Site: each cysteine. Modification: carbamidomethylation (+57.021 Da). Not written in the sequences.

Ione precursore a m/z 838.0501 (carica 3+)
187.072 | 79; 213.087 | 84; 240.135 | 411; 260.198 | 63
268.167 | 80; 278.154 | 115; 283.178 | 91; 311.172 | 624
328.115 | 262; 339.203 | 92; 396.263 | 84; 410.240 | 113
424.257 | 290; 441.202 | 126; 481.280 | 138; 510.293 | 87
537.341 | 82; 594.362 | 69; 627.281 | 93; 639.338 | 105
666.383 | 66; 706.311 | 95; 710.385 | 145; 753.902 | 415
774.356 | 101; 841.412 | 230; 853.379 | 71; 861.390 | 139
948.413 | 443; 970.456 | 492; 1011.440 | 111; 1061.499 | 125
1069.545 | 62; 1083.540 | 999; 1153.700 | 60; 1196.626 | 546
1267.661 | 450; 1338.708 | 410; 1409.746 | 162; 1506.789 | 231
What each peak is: y2 = 278.15, y5 = 627.28, y6 = 774.36, y7 = 861.39, y8 = 948.41, y9 = 1061.50, b6 = 706.31, b7 = 853.38, b9 = 1011.44
Call: N[+0.9840]GKEEFFGTPDDLISSFFSDMK
Probability: 0.80
Measured neutral mass: 2511.128 Da

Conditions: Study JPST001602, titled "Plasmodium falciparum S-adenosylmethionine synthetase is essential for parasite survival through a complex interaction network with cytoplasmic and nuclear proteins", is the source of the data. Sample conditions: organism: Plasmodium falciparum; strain: NF54; extract: streptavidin pull-down of biotinylated proteins; method: nanoLC-MS/MS Orbitrap Exploris 480 DDA positive mode. The proteins underwent trypsin digestion. Tandem mass spectra were obtained by HCD.